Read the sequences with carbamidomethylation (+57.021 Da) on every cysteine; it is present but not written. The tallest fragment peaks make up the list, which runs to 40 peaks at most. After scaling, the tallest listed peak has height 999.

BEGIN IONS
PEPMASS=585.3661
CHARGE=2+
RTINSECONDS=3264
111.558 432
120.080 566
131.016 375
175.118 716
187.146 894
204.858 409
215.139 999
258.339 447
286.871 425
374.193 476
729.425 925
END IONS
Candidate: TLLLGSPSLLR
Assignment confidence: probable
Not ruled out: none
Mods: none
Chemical formula: C53H96N14O15
Monoisotopic mass: 1168.7180 Da
Precursor error: -0.3 ppm
Intensity explained: 53%
Backbone bonds with an ion: 3 of 10
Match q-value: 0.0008
Order taken from the database: T1-L2, G5-L10
Ion assignments: 175.118 = y1 | 187.146 = a2 | 215.139 = b2 | 729.425 = y7

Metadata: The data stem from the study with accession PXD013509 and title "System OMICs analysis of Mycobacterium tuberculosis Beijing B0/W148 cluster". The specimen is from Mycobacterium tuberculosis. Proteogenomic and multi-omics characterisation of Mycobacterium tuberculosis strain RUS_B0, a representative of the Beijing B0/W148 cluster, compared with reference strain H37Rv. Label-free proteomics of cultured cells was combined with genome and RNA-seq data to find expression differences, correct gene start sites and identify new genes; the H37Rv proteome came from a separate dataset. Cells grown statically in Middlebrook 7H9 with OADC, bead-beating lysis, SDS/DTT, 1D SDS-PAGE, in-gel trypsin digestion (fractionated or total load), C18 cleanup; nano-LC C18 with Q Exactive HF, data-dependent top-25 HCD. Experimental condition: material: cells; medium: Middlebrook 7H9 with OADC; extract: whole-cell lysate, in-gel trypsin digest. Cleavage enzyme: trypsin.